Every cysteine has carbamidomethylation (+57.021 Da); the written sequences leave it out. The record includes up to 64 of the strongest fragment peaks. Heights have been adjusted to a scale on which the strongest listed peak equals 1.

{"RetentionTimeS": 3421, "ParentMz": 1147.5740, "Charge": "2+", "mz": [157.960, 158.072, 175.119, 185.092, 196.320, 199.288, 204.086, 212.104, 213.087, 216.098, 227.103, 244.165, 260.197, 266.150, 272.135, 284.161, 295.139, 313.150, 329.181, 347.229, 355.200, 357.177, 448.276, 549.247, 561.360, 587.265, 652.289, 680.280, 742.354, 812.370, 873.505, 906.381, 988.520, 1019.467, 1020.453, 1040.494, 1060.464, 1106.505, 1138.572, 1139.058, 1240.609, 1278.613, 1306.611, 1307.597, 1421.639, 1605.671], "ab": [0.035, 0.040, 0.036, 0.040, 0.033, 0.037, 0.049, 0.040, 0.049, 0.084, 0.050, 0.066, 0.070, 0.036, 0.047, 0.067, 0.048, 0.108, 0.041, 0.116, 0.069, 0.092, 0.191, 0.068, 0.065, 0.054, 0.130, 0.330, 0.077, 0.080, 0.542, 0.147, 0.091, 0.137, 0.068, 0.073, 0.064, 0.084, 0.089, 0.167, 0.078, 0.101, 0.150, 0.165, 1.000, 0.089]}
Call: RDNYMPEISTVDPSQLTSIK
How sure: secure
Formula: C98H160N26O35S
Calculated mass: 2293.1260 Da
Mass error: +3.2 ppm
Backbone bonds with an ion: 12 of 19
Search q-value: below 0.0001
Precursor neutral mass: 2293.133 Da
Peak identities:
* 1421.639 = b12
* 873.505 = y8
* 680.280 = b5
* 448.276 = y4
* 1139.058 = precursor-NH3++
* 1306.611 = b11
* 906.381 = b7
* 1019.467 = b8
* 652.289 = a5
* 347.229 = y3
* 313.150 = internal PSQ
* 1278.613 = a11
* 988.520 = y9
* 1138.572 = precursor-H2O++
* 216.098 = internal SQ
* 1106.505 = b9
* 260.197 = y2
* 549.247 = b4
* 561.360 = y5
* 227.103 = internal PE
* 213.087 = internal DP
* 295.139 = internal PSQ-H2O
* 272.135 = b2
* 329.181 = internal SQL
* 185.092 = internal PS

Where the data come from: Proteolysis: trypsin. Fragmentation mode: HCD.